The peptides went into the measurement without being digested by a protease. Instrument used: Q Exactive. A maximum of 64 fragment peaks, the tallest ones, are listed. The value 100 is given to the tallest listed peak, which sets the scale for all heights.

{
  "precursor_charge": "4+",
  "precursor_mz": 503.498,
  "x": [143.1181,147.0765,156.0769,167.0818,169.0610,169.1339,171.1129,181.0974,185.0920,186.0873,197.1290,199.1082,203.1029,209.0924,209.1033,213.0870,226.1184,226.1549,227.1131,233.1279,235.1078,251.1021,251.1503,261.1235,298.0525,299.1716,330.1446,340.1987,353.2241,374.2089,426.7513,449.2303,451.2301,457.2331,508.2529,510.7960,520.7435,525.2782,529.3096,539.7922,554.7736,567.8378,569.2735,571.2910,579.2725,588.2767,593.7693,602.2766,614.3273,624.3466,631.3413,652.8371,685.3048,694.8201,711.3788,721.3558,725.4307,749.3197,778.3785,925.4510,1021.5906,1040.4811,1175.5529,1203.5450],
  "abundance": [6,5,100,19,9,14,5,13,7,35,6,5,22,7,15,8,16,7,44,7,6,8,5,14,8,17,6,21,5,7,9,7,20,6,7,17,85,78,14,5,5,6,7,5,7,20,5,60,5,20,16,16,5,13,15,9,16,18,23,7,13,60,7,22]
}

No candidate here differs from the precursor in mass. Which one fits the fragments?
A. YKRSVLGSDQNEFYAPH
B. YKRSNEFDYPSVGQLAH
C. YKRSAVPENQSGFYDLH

Answer: B (YKRSNEFDYPSVGQLAH). Ion types: b and y; matched: 1 for A, 12 for B and 1 for C.

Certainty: near certain, 99%
Identified fragments:
| m/z | ion |
|---|---|
| 156.08 | y1+ |
| 167.08 | internal-PS-H2O |
| 185.09 | internal-PS |
| 186.09 | internal-GQ |
| 209.10 | y2-H2O+ |
| 226.12 | y4-NH3++ |
| 227.11 | y2+ |
| 233.13 | internal-YP-CO |
| 261.12 | internal-YP |
| 299.17 | internal-GQL |
| 340.20 | y3+ |
| 451.23 | y4-NH3+ |
| 508.25 | y5-NH3+ |
| 520.74 | b8++ |
| 525.28 | y5+ |
| 602.28 | b9++ |
| 624.35 | y6+ |
| 711.38 | y7+ |
| 778.38 | b6+ |
| 925.45 | b7+ |
| 1040.48 | b8+ |
| 1175.55 | a9+ |
| 1203.55 | b9+ |